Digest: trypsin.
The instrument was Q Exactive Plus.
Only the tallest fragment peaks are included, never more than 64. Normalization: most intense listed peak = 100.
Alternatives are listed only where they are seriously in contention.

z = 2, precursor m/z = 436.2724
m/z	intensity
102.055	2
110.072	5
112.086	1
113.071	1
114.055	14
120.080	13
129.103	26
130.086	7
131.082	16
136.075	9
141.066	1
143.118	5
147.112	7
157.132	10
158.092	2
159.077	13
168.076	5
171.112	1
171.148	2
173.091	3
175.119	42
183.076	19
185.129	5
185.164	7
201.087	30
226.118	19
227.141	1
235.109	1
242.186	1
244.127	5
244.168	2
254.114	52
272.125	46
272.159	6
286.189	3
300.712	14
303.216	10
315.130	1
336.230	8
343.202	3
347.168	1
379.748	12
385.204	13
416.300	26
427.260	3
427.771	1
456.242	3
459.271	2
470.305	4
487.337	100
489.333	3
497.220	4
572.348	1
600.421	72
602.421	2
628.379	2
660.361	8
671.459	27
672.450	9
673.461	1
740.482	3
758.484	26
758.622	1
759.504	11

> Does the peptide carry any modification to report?
Yes. On the peptide: acetylation on the N-terminus.

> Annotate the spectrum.
175.119 is y(1) | 303.216 is y(2) | 416.300 is y(3) | 487.337 is y(4) | 244.168 is y(4)^2 | 600.421 is y(5) | 300.712 is y(5)^2 | 671.459 is y(6) | 336.230 is y(6)^2 | 758.484 is y(7) | 379.748 is y(7)^2 | 114.055 is b(1) | 201.087 is b(2) | 272.125 is b(3) | 385.204 is b(4) | 456.242 is b(5) | 158.092 is y(1)-17 | 286.189 is y(2)-17 | 470.305 is y(4)-17 | 740.482 is y(7)-18 | 183.076 is b(2)-18 | 254.114 is b(3)-18 | 173.091 is a(2) | 244.127 is a(3) | 427.260 is precursor-18^2 | 131.082 is SA-28 internal | 141.066 is SA-18 internal | 157.132 is AL-28 internal | 159.077 is SA internal | 185.129 is AL internal | 242.186 is LK internal | 272.159 is SAL internal | 112.086 is immonium R-17

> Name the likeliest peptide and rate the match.
[+42.0106]-ASALALKR
Conf.: 99%

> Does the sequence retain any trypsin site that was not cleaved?
Cleavage did not occur after K7; the total is 1.

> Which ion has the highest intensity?
m/z 487.337 corresponds to y(4), i.e. the last 4 residues (ALKR), charge 1+.

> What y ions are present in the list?
y1, y2, y3, y4, y5, y6 and y7.

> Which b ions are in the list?
b1, b2, b3, b4 and b5.